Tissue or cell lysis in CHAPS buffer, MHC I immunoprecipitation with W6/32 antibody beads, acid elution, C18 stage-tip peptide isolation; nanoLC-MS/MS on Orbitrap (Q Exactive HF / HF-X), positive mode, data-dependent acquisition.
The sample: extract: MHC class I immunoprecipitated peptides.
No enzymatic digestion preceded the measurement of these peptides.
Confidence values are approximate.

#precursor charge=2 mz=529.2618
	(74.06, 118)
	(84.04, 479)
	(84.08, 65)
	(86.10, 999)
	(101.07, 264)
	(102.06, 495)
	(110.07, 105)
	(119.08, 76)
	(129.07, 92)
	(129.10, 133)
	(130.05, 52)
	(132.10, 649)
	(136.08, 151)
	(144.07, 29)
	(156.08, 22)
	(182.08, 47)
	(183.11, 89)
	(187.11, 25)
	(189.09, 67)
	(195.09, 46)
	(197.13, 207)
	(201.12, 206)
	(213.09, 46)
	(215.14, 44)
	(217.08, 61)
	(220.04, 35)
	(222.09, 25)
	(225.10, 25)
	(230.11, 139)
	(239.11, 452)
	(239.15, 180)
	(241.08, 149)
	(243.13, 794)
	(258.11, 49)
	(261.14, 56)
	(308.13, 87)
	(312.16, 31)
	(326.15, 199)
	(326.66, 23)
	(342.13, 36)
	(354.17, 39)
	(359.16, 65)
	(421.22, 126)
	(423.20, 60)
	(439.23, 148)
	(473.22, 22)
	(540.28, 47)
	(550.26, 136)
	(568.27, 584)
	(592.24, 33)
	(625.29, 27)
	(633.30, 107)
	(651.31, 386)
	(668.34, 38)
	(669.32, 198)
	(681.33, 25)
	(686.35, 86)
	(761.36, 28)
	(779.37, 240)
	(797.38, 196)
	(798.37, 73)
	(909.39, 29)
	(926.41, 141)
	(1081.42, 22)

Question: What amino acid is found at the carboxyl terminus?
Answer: Leucine or isoleucine, written L/I.

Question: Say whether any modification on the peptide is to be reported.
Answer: No, none to report.

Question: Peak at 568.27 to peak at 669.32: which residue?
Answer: The spacing comes out at 101.05. That corresponds to threonine (T), residue mass 101.05.

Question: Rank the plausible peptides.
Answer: THSLETQEL
Confidence: 0.99

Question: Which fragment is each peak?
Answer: 132.10 (y1), 261.14 (y2), 239.11 (b2), 326.15 (b3), 439.23 (b4), 568.27 (b5), 669.32 (b6), 797.38 (b7), 926.41 (b8), 243.13 (y2-H2O), 308.13 (b3-H2O), 421.22 (b4-H2O), 550.26 (b5-H2O), 651.31 (b6-H2O), 779.37 (b7-H2O), 909.39 (b8-NH3), 74.06 (a1), 540.28 (a5), 183.11 (int(SL-H2O)), 201.12 (int(SL)), 225.10 (int(HS)), 230.11 (int(TQ)), 258.11 (int(QE)), 359.16 (int(ETQ)), 84.04 (imm E-H2O), 86.10 (imm L/I), 101.07 (imm Q), 102.06 (imm E), 110.07 (imm H)

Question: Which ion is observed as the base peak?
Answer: That's imm L/I at m/z 86.10, in other words the immonium ion of leucine or isoleucine.

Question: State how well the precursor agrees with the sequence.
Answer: The m/z should be 529.2617 in theory, so the error is +0.3 ppm.

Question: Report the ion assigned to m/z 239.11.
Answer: m/z 239.11 is due to b2, that is, the first 2 residues (TH), charge 1+.

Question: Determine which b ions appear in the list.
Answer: b2, b3, b4, b5, b6, b7 and b8.